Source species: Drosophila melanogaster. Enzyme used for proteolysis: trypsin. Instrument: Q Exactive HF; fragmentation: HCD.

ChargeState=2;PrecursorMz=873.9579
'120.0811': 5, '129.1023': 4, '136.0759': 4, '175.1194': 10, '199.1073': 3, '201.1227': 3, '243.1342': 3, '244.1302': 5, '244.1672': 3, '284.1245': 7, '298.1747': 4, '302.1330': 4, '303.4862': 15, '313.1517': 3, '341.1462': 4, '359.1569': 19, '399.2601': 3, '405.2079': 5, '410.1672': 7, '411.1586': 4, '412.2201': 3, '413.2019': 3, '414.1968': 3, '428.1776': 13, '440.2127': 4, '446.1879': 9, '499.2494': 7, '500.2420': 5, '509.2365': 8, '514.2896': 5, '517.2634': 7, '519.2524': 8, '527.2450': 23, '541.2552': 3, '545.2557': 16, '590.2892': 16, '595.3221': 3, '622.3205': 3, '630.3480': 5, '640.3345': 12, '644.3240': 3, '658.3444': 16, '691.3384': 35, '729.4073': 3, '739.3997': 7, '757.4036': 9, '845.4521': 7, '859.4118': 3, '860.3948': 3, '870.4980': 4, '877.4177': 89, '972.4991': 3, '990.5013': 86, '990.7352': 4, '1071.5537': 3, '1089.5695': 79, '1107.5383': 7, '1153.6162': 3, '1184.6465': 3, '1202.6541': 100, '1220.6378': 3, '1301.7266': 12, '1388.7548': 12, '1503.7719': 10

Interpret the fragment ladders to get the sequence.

Neutral precursor mass: 1745.901 Da, from m/z 873.9579 at charge 2+.

y series read C-terminus first; origin at water plus a proton (19.018):
y1 175.1194: +156.1016 = R
y3 405.2079: +230.0885 = a gap (could be E + T, in either order)
y4 519.2524: +114.0445 = N
y5 590.2892: +71.0368 = A
y6 691.3384: +101.0492 = T
y7 877.4177: +186.0793 = W
y8 990.5013: +113.0836 = L/I
y9 1089.5695: +99.0682 = V
y10 1202.6541: +113.0846 = L/I
y11 1301.7266: +99.0725 = V
y12 1388.7548: +87.0282 = S
y13 1503.7719: +115.0171 = D
MH+ - last y ion: 243.14 = a gap (could be D + K, or R + S, in either order)

b series, N-terminal residue first, counted from a proton (1.007):
b 244.1302: +243.1229 = a gap (could be D + K, or R + S, in either order)
b 359.1569: +115.0267 = D
b 446.1879: +87.0310 = S
b 545.2557: +99.0678 = V
b 658.3444: +113.0887 = L/I
b 757.4036: +99.0592 = V
b 870.4980: +113.0944 = L/I

These singly charged ions give only part of the sequence: [243.1229]DSVLVLWTAN[230.0885]R. Leu and Ile weigh the same, so both are written L.

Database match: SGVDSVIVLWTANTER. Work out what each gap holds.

SGV weighs 243.122, for the gap of 243.1229.
TE weighs 230.090, for the gap of 230.0885.
Its calculated mass is 1745.895 Da, and the precursor gives 1745.901.

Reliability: 0.99
Fragment assignments:
m/z 175.1194: y1
m/z 244.1302: b3
m/z 284.1245: internal VDS-H2O
m/z 302.1330: internal VDS
m/z 341.1462: b4-H2O
m/z 359.1569: b4
m/z 399.2601: internal SVIV
m/z 405.2079: y3
m/z 428.1776: b5-H2O
m/z 446.1879: b5
m/z 517.2634: a6
m/z 519.2524: y4
m/z 527.2450: b6-H2O
m/z 545.2557: b6
m/z 590.2892: y5
m/z 630.3480: a7
m/z 640.3345: b7-H2O
m/z 658.3444: b7
m/z 691.3384: y6
m/z 739.3997: b8-H2O
m/z 757.4036: b8
m/z 859.4118: y7-H2O
m/z 860.3948: y7-NH3
m/z 870.4980: b9
m/z 877.4177: y7
m/z 972.4991: y8-H2O
m/z 990.5013: y8
m/z 1071.5537: y9-H2O
m/z 1089.5695: y9
m/z 1184.6465: y10-H2O
m/z 1202.6541: y10
m/z 1301.7266: y11
m/z 1388.7548: y12
m/z 1503.7719: y13